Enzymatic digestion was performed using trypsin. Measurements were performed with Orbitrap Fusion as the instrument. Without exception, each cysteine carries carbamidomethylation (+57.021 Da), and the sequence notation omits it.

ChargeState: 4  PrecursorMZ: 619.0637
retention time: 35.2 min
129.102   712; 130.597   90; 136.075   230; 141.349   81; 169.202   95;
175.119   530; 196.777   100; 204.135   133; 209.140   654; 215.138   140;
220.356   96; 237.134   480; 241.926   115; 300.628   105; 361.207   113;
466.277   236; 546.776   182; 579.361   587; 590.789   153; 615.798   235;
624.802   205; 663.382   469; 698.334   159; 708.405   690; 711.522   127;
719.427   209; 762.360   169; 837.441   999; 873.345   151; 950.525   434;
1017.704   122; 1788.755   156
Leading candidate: HVAELLHYESSEQLEELYKR
Conf.: 99%
Next best: none found
Modifications: none | Formula: C110H169N29O36 | Calculated mass: 2472.2285 Da | Error: -1.1 ppm | Bond coverage: 10 of 19 | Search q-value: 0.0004 | Precursor neutral mass: 2472.226 Da
Peak identities:
| m/z | ion |
|---|---|
| 136.075 | imm Y |
| 175.119 | y1 |
| 209.140 | a2 |
| 237.134 | b2 |
| 466.277 | y3 |
| 546.776 | b9++ |
| 579.361 | y4 |
| 624.802 | b11-H2O++ |
| 663.382 | b6 |
| 698.334 | b12++ |
| 708.405 | y5 |
| 762.360 | b13++ |
| 837.441 | y6 |
| 950.525 | y7 |